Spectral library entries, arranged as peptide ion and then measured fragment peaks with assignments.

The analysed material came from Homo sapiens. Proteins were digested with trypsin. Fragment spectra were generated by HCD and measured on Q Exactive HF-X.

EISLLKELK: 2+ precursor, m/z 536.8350
    84.045|9 <imm E-H2O>
    84.082|15 <imm K-NH3>
    86.097|100 <imm L/I>
    87.056|4
    101.071|9
    102.055|9 <a1>
    104.053|6
    110.072|15
    120.081|16
    129.066|4
    129.102|34 <y1-H2O>
    130.087|9 <y1-NH3>
    136.076|9
    141.102|6
    143.118|6
    144.066|5
    147.113|14 <y1>
    149.045|13
    158.093|4
    159.113|29
    167.056|25
    169.097|6
    173.128|7
    175.119|17
    183.113|4
    185.165|33
    187.108|7
    187.144|9
    189.087|13
    199.071|5
    199.181|7
    201.124|18
    213.160|15
    215.139|8 <a2>
    217.083|11
    223.063|6
    227.176|4
    229.119|4
    239.095|8
    240.134|10
    242.186|4 <y2-H2O>
    243.133|6 <b2>
    260.196|4 <y2>
    275.205|5
    281.051|13
    299.062|90
    312.156|11 <b3-H2O>
    330.166|7 <b3>
    344.977|7
    356.218|4
    359.029|11
    415.038|26
    503.109|4
    517.334|4 <y4>
    607.323|3
    630.421|11 <y5>
    731.424|5
    743.502|13 <y6>
    770.379|4
    856.583|5
    859.377|4
    860.481|10
    861.472|4
    885.409|6
Reliability: 99%